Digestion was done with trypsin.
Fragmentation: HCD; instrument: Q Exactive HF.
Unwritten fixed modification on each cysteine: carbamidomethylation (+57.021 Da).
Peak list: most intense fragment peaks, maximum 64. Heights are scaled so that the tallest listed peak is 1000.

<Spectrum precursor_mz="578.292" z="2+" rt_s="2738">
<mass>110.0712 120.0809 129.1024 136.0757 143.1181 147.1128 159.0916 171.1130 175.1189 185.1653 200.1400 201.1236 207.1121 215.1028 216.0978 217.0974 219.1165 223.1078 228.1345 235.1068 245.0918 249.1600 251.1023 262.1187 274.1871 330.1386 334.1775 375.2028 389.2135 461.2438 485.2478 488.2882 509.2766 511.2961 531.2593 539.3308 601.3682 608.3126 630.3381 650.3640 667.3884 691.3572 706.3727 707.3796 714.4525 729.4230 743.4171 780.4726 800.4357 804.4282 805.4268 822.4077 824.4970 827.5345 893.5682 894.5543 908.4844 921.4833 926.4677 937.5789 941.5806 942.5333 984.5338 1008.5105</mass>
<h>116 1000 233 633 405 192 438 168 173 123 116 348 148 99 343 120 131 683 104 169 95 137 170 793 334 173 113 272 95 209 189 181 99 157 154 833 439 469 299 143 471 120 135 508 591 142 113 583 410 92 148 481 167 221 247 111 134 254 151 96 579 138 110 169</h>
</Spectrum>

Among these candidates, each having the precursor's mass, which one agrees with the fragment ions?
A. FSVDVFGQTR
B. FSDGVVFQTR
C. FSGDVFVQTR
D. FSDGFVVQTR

A - FSVDVFGQTR.

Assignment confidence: 0.99
Assigned peaks:
120.0809 imm(F)
175.1189 y1
207.1121 a2
217.0974 b2-H2O
235.1068 b2
334.1775 b3
461.2438 y4
608.3126 y5
707.3796 y6
822.4077 y7
921.4833 y8
1008.5105 y9
Probably co-isolated: FNIIQPGPIR, charge 2, m/z 577.84; its peaks: b2 262.1187, b3 375.2028, b4 488.2882, y5 539.3308, y6 667.3884, y7 780.4726